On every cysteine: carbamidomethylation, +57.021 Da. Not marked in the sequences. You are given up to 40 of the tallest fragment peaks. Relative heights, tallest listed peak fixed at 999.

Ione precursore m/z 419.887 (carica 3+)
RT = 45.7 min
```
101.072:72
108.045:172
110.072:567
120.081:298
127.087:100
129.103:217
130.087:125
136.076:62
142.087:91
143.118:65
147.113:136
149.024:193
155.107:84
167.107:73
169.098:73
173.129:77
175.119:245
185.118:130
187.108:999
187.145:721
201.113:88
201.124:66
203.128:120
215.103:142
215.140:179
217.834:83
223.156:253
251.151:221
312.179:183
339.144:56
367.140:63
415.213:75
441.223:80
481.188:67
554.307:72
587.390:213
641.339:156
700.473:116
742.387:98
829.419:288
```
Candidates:
1. DVTLSTSLEHR	0.99
Mods: none
Backbone bonds with an ion: 8 of 10
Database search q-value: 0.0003
Protein match: Kelch-like protein 42 (KLHL42, Q9P2K6)
Protein positions: 457-467
Observed mass: 1256.639 Da
What each peak is: [(175.119, "y1+"), (312.179, "y2+"), (441.223, "y3+"), (554.307, "y4+"), (641.339, "y5+"), (742.387, "y6+"), (829.419, "y7+"), (415.213, "y7++"), (215.103, "b2+"), (187.108, "a2+"), (173.129, "int. VT-CO"), (187.145, "int. TL-CO"), (201.124, "int. VT"), (215.140, "int. TL"), (110.072, "Imm-H")]

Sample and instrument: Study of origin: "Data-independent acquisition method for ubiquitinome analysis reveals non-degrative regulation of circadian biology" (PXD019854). The sample derives from Homo sapiens. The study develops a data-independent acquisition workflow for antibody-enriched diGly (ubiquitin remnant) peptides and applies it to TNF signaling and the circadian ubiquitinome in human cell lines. Recorded for this sample: strain: U2OS; material: cells; treatment: MG132 (proteasome inhibitor); dose: 10 µM; time: 4 h; medium: DMEM with 10% fetal bovine serum; extract: diGly (K-ε-GG) antibody enrichment; fraction: pool P2. The digest was prepared with trypsin. Spectra were recorded on Q Exactive using HCD fragmentation.